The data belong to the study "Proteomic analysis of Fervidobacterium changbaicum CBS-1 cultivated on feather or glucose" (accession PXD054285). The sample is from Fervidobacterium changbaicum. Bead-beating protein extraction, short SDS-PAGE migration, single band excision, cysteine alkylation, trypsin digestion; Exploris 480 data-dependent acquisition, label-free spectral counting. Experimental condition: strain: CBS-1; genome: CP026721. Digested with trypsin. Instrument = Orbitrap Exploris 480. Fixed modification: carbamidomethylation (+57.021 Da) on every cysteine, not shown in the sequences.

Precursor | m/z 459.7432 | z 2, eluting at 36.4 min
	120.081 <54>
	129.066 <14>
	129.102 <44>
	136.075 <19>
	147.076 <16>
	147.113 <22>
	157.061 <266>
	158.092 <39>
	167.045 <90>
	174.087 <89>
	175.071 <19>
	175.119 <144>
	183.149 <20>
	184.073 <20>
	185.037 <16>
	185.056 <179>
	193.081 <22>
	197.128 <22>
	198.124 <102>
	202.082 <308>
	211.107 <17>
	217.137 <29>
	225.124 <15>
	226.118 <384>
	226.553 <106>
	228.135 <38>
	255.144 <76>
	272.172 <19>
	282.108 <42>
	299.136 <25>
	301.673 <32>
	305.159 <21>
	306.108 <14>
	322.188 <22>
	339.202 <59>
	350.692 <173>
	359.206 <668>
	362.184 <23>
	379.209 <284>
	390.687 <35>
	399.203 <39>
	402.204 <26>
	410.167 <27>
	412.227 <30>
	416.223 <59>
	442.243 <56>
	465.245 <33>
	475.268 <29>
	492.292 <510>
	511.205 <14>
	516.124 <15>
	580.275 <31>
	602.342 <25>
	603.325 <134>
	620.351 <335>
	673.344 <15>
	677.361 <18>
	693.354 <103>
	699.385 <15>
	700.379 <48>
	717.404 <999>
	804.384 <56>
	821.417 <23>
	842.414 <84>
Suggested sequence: SNPQLGFR
Posterior probability: 0.99
Molecular formula: C40H63N13O12
Precursor mass error: -0.1 ppm
Intensity explained: 76%
Bonds covered: 7 of 7
Source protein: ABC transporter substrate-binding protein (CBS1_04840, A0ABX5QRL8)
Residues: 315-322
Precursor neutral mass: 917.472 Da
Order taken from the database: none
Annotated peaks:
immonium F	120.081
y1-NH3	158.092
a2	174.087
y1	175.119
b2-H2O	184.073
b2-NH3	185.056
internal-PQ-CO	198.124
b2	202.082
internal-PQ	226.118
b3-NH3	282.108
b3	299.136
y2-NH3	305.159
y2	322.188
internal-PQL	339.202
y6-NH3^2+	350.692
y6^2+	359.206
y3-NH3	362.184
y3	379.209
b4-NH3	410.167
y7^2+	416.223
y4-NH3	475.268
y4	492.292
b6-NH3	580.275
y5-NH3	603.325
y5	620.351
y6-NH3	700.379
y6	717.404